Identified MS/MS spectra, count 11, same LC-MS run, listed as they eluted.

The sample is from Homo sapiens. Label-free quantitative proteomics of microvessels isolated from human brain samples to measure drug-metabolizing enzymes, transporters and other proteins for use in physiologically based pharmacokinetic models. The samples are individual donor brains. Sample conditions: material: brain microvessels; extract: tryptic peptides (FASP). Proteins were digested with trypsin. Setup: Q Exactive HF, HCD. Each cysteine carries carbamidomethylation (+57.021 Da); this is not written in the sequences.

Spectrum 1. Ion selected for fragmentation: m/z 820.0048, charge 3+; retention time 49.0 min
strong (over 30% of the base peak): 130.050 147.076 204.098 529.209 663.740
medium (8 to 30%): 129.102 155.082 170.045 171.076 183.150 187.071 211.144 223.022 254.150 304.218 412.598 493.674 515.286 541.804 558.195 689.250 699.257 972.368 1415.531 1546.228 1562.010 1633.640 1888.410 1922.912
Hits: {"CRPCDCHEAGTAPGVCDPLTGQ": "probable, 90%"}
Peptide ends: one end was not made by the enzyme
Annotated peaks:
- 147.076: y1+
- 529.209: int PGVCD
- 663.740: b11-H2O++
- 204.098: y2+
- 130.050: y1-NH3+
- 187.071: y2-NH3+
- 689.250: b5+
- 558.195: b8++
- 1415.531: b12+
- 183.150: int PL-CO
- 211.144: int PL
- 972.368: b17++
- 515.286: y5+
- 699.257: b12-H2O++
- 254.150: int PGV
- 155.082: int PG
- 493.674: b7++

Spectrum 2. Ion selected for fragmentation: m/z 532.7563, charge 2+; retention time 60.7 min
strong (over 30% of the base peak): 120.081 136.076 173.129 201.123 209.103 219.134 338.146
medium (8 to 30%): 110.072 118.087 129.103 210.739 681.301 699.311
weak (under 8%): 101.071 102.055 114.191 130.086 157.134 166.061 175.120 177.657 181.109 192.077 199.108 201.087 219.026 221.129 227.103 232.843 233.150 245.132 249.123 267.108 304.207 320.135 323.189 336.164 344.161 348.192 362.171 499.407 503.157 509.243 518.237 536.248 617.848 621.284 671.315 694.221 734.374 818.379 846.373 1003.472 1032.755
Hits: {"AHEPTYFTV": "confident, 99%"}
Peptide ends: one end was not made by the enzyme
Annotated peaks:
- 120.081: immonium F
- 338.146: b3+
- 136.076: immonium Y
- 201.123: y2-H2O+
- 219.134: y2+
- 209.103: b2+
- 118.087: y1+
- 110.072: immonium H
- 699.311: b6+
- 681.301: b6-H2O+
- 846.373: b7+
- 267.108: int HE
- 344.161: int PTY-H2O
- 348.192: y3-H2O+
- 671.315: a6+
- 518.237: b5-H2O+
- 199.108: int PT
- 536.248: b5+
- 181.109: a2+
- 227.103: int EP
- 249.123: int FT
- 102.055: immonium E
- 320.135: b3-H2O+
- 509.243: int PTYF
- 818.379: a7+
- 221.129: int FT-CO
- 362.171: int PTY

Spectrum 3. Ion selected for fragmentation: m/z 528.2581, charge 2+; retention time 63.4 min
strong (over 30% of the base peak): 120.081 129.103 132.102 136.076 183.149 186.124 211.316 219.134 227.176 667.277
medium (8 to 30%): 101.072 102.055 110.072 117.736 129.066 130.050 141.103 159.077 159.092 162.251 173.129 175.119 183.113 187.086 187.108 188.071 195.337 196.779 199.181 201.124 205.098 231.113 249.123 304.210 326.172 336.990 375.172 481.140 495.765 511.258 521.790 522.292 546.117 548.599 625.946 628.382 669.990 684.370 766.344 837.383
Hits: {"KMDEYVASL": "confident, 99%"}
Peptide ends: one end was not made by the enzyme
Annotated peaks:
- 132.102: y1+
- 219.134: y2+
- 136.076: immonium Y
- 667.277: b5+
- 102.055: immonium E
- 766.344: b6+
- 201.124: y2-H2O+
- 375.172: b3+
- 837.383: b7+

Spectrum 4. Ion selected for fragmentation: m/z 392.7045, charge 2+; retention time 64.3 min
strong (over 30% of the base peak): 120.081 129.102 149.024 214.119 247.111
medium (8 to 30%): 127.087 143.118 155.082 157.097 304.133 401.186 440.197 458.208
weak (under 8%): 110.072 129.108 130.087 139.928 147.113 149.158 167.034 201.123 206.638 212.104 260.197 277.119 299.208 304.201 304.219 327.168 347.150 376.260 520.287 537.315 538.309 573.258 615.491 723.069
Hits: {"GVGLGPGPM": "confident, 99%"}
Peptide ends: one end was not made by the enzyme
Annotated peaks:
- 129.102: a2+
- 247.111: y2+
- 214.119: b3+
- 157.097: b2+
- 155.082: int GP
- 401.186: y4+
- 458.208: y5+
- 127.087: int GP-CO
- 304.133: y3+
- 520.287: b7-H2O+
- 212.104: int GPG

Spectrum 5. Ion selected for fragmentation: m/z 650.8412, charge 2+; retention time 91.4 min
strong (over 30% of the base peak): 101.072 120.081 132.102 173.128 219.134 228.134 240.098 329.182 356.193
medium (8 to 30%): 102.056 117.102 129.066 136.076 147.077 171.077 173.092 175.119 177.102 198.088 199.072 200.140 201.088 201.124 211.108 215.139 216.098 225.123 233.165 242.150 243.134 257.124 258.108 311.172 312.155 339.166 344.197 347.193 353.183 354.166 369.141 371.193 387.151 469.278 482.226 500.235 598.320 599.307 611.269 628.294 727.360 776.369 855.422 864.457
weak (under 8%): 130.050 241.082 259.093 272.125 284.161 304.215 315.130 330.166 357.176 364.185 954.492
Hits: {"VQQLEEQVQSL": "confident, 99%"}
Peptide ends: one end was not made by the enzyme
Annotated peaks:
- 228.134: b2+
- 219.134: y2+
- 132.102: y1+
- 101.072: immonium Q
- 356.193: b3+
- 329.182: y3-H2O+
- 240.098: int EQ-H2O
- 211.108: b2-NH3+
- 339.166: b3-NH3+
- 369.141: int EEQ-H2O
- 598.320: b5+
- 727.360: b6+
- 201.124: y2-H2O+
- 469.278: b4+
- 257.124: int QQ
- 371.193: int QLE
- 855.422: b7+
- 243.134: int LE
- 353.183: int QLE-H2O
- 500.235: int QLEE
- 198.088: int QS-H2O
- 258.108: int EQ
- 102.056: immonium E
- 216.098: int QS
- 200.140: a2+
- 242.150: int QL
- 347.193: y3+
- 225.123: int LE-H2O
- 215.139: int LE-CO
- 387.151: int EEQ
- 259.093: int EE
- 241.082: int EE-H2O
- 357.176: int EQV
- 330.166: y3-NH3+
- 954.492: b8+

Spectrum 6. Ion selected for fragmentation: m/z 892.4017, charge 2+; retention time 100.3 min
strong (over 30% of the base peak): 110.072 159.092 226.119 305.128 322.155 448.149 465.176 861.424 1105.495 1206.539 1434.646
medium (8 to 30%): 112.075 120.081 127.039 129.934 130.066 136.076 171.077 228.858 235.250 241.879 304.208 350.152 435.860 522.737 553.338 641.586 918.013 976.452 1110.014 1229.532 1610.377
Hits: {"WYDLTEDGTRPQAMT": "probable, 90%"}
Peptide ends: one end was not made by the enzyme
Annotated peaks:
- 159.092: immonium W
- 861.424: y8+
- 322.155: a2+
- 1105.495: y10+
- 465.176: b3+
- 1434.646: y13+
- 1206.539: y11+
- 226.119: int PQ
- 350.152: b2+
- 976.452: y9+
- 136.076: immonium Y

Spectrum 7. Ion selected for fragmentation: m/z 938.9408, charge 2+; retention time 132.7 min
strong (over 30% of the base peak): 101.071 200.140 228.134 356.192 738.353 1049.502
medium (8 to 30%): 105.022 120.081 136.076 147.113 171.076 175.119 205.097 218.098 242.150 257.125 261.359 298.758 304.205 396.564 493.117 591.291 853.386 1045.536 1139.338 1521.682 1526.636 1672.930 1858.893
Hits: {"NLQVEEDPVDFGNSWK": "probable, 90%"}
Peptide ends: one end was not made by the enzyme
Annotated peaks:
- 200.140: a2+
- 101.071: immonium Q
- 356.192: b3+
- 1049.502: y9+
- 228.134: b2+
- 738.353: y6+
- 1521.682: y13+
- 120.081: immonium F
- 853.386: y7+
- 147.113: y1+
- 591.291: y5+
- 242.150: int LQ
- 205.097: int FG

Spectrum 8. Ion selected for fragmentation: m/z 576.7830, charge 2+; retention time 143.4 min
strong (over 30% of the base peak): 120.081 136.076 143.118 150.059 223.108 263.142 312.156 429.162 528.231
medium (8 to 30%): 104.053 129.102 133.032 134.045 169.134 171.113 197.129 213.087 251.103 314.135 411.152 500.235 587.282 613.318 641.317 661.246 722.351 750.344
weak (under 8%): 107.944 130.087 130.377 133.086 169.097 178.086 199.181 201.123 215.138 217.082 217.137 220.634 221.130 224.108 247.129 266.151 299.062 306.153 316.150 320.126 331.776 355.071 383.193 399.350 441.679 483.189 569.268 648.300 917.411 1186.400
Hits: {"APVDFGYVGID": "probable, 90%"}
Peptide ends: one end was not made by the enzyme
Annotated peaks:
- 136.076: immonium Y
- 120.081: immonium F
- 750.344: b7+
- 134.045: y1+
- 587.282: b6+
- 722.351: a7+
- 169.097: b2+
- 247.129: y2+
- 383.193: b4+
- 569.268: b6-H2O+

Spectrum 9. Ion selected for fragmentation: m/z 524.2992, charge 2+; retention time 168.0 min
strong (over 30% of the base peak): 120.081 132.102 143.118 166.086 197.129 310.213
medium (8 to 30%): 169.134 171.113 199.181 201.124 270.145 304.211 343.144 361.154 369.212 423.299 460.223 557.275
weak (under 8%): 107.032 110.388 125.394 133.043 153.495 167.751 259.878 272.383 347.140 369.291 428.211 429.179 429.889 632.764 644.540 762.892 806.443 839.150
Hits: {"LSCVPVLIF": "confident, 98%"}
Peptide ends: one end was not made by the enzyme
Annotated peaks:
- 120.081: immonium F
- 166.086: y1+
- 310.213: int PVL
- 201.124: b2+
- 557.275: b5+
- 361.154: b3+
- 460.223: b4+
- 343.144: b3-H2O+
- 423.299: int PVLI
- 133.043: immonium C(cam)
- 347.140: int SCV

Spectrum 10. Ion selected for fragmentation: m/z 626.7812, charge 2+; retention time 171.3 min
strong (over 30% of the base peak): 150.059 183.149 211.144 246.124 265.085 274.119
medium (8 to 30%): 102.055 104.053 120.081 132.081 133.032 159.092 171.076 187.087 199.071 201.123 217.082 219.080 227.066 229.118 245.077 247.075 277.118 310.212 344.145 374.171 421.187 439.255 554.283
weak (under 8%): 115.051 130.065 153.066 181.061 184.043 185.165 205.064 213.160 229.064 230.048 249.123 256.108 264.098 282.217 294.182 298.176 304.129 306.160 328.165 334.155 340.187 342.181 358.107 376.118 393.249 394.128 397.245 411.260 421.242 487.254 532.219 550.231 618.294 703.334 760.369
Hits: {"SWFEPLVEDM": "confident, 99%"}
Peptide ends: one end was not made by the enzyme
Annotated peaks:
- 150.059: y1+
- 274.119: b2+
- 211.144: int PL
- 265.085: y2+
- 246.124: a2+
- 183.149: int PL-CO
- 104.053: immonium M
- 120.081: immonium F
- 310.212: int PLV
- 277.118: int FE
- 227.066: int ED-H2O
- 229.118: int VE
- 554.283: int PLVED
- 439.255: int EPLV
- 421.187: b3+
- 374.171: int FEP
- 102.055: immonium E
- 245.077: int ED
- 344.145: int VED
- 217.082: int ED-CO
- 247.075: y2-H2O+
- 201.123: int VE-CO
- 159.092: immonium W
- 185.165: int LV-CO
- 550.231: b4+
- 703.334: y6+
- 376.118: y3-H2O+
- 213.160: int LV
- 532.219: b4-H2O+
- 760.369: b6+
- 249.123: int FE-CO
- 394.128: y3+
- 306.160: int WF-CO
- 340.187: int EPL
- 334.155: int WF
- 256.108: b2-H2O+
- 487.254: int FEPL

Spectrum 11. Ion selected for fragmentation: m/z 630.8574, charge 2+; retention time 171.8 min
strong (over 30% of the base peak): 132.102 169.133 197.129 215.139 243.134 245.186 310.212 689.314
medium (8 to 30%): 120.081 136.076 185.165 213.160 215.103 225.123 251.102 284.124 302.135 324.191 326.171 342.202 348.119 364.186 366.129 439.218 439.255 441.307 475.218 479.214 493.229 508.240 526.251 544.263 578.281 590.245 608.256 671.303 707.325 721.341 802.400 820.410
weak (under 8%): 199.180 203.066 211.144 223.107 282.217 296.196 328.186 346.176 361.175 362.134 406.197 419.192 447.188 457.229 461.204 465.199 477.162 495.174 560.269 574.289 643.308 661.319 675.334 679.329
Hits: {"EIVDSYLPVIL": "confident, 99%"}
Peptide ends: one end was not made by the enzyme
Annotated peaks:
- 197.129: int PV
- 245.186: y2+
- 215.139: a2+
- 169.133: int PV-CO
- 243.134: b2+
- 132.102: y1+
- 689.314: b6-H2O+
- 310.212: int LPV
- 707.325: b6+
- 820.410: b7+
- 526.251: b5-H2O+
- 136.076: immonium Y
- 366.129: int DSY
- 348.119: int DSY-H2O
- 441.307: y4+
- 479.214: int DSYL
- 439.218: b4-H2O+
- 324.191: b3-H2O+
- 284.124: int VDS-H2O
- 215.103: int VD
- 802.400: b7-H2O+
- 213.160: int IV
- 302.135: int VDS
- 185.165: int IV-CO
- 251.102: int SY
- 225.123: b2-H2O+
- 364.186: int SYL
- 544.263: b5+
- 342.202: b3+
- 328.186: int IVD
- 211.144: int LP
- 457.229: b4+
- 203.066: int DS
- 679.329: a6+
- 465.199: int VDSY
- 346.176: int SYL-H2O
- 223.107: int SY-CO